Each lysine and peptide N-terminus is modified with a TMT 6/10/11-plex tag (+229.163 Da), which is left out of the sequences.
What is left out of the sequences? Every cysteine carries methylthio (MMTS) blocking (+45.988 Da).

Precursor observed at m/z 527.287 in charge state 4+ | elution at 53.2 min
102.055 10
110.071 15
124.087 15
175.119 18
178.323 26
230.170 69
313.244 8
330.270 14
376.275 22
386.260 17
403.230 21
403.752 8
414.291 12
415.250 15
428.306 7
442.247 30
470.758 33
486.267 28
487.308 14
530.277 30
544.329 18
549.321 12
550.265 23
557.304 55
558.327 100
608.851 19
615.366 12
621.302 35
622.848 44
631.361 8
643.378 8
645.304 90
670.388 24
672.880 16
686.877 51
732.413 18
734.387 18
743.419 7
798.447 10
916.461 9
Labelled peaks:
mz,ion
102.06,immonium E
175.12,y1
230.17,cleaved tag
403.23,y3
415.25,b2
486.27,y4-CH4SO
487.31,int(KE)
530.28,b3
549.32,b6-H2O^2
550.27,y4
557.30,y5-CH4SO
558.33,b6^2
615.37,int(KEQ)
621.30,y5
622.85,b7^2
645.30,b4
670.39,y6-CH4SO
686.88,b8^2
734.39,y6
743.42,b9^2
798.45,y7-CH4SO
Call: GQDDLKEQLAM[+15.9949]VER 99%
Intensity explained: 69%
Backbone bonds with an ion: 10 of 13
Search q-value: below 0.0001
Protein: Myosin-4 (Myh4, Q5SX39)
Protein positions: 1667-1680
Observed mass: 2105.119 Da
Order not shown by the fragments: G1-Q2, L5-K6, V12-E13

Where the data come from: Species sampled: Mus musculus. Experimental condition: strain: C57BL/6J; material: quadriceps muscle; extract: TiO2 phosphopeptide enrichment (acetyl-lysine flow-through); sex: female; mixed groups: young, aged, aged + Corylin, pooled reference. Digestion enzyme: trypsin. Instrument: Orbitrap Fusion Lumos.